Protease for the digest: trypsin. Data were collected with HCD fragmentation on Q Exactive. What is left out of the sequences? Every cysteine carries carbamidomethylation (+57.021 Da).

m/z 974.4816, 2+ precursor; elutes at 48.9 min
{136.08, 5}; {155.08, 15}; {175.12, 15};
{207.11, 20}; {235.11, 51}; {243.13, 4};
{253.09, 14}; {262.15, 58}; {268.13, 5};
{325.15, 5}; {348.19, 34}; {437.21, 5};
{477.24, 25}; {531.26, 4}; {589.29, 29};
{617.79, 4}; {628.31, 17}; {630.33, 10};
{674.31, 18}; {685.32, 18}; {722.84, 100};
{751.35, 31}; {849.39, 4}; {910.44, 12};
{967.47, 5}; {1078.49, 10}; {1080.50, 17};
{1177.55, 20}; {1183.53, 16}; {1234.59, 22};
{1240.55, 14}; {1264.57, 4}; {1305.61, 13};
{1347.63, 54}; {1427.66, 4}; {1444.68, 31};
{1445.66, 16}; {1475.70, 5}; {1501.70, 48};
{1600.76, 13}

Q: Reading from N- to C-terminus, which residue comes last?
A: Arginine (R).

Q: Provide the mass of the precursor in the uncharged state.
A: Multiplying (m/z − 1.00728) by 2 gives a neutral mass of 1946.949 Da.

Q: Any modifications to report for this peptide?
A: Yes, the peptide carries oxidation on P7 and oxidation on P10.

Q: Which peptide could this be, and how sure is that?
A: SFIVGPP(+15.99)GPP(+15.99)GPQGPPGDSR
ID confidence: good, 90%
Also possible: -

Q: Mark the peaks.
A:
- y1+, 175.12
- y2+, 262.15
- y5+, 531.26
- y6+, 628.31
- y7+, 685.32
- y9+, 910.44
- y10+, 967.47
- y11+, 1080.50
- y12+, 1177.55
- y12++, 589.29
- y13+, 1234.59
- y13++, 617.79
- y14+, 1347.63
- y14++, 674.31
- y15+, 1444.68
- y15++, 722.84
- y16+, 1501.70
- y16++, 751.35
- y17+, 1600.76
- b2+, 235.11
- b3+, 348.19
- y15-NH3+, 1427.66
- a2+, 207.11
- int(GP), 155.08
- int(GPP(+15.99)), 268.13
- int(GPP(+15.99)G), 325.15
- int(PQGPP), 477.24